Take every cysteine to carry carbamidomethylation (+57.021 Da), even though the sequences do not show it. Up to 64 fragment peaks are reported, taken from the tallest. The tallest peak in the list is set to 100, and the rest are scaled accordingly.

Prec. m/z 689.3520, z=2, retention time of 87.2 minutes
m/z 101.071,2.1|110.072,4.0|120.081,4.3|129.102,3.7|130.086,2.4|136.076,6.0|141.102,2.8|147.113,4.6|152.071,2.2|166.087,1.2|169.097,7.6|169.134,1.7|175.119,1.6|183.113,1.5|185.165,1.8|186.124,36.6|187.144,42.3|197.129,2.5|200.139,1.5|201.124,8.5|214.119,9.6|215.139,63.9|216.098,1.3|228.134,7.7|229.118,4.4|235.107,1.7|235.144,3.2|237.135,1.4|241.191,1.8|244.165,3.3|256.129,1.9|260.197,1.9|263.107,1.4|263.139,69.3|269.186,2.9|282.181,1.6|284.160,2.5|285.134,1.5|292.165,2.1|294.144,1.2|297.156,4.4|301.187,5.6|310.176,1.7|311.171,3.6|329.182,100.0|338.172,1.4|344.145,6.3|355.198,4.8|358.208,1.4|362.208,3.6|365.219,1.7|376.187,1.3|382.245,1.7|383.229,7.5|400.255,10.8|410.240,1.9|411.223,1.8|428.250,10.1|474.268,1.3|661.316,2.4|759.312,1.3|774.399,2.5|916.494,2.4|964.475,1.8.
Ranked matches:
- DLDFIISTDNPK, probability 90%
Modified residues: none | Chemical formula: C61H96N14O22 | Calculated monoisotopic mass: 1376.6824 Da | Intensity explained: 9% | Backbone bonds with an ion: 7 of 11 | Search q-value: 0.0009 | Measured neutral mass: 1376.689 Da | Stretches of unproven order: D1-L2, F4-I5, S7-D9
Matched peaks: a2 201.124; b3 344.145; y1 147.113; b2 229.118; imm(F) 120.081; y1-H2O 129.102; y2 244.165; y7 774.399; y1-NH3 130.086; y6 661.316; y3 358.208

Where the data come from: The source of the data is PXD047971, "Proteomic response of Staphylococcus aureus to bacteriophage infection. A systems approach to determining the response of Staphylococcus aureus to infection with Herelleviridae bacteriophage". Sample: Staphylococcus aureus. The study asks how a phage-resistant clinical Staphylococcus aureus strain of sequence type 239 responds to infection with a Herelleviridae phage. Exponential cultures were either infected with phage vB_SauM-515A1 at MOI 10 or left uninfected for 30 min, in three biological replicates, and analysed by proteomics alongside transcriptomics. Sample details: strain: SA191REV (sequence type 239); material: cells; medium: LB. The peptides result from digestion with trypsin. Instrument | Q Exactive HF.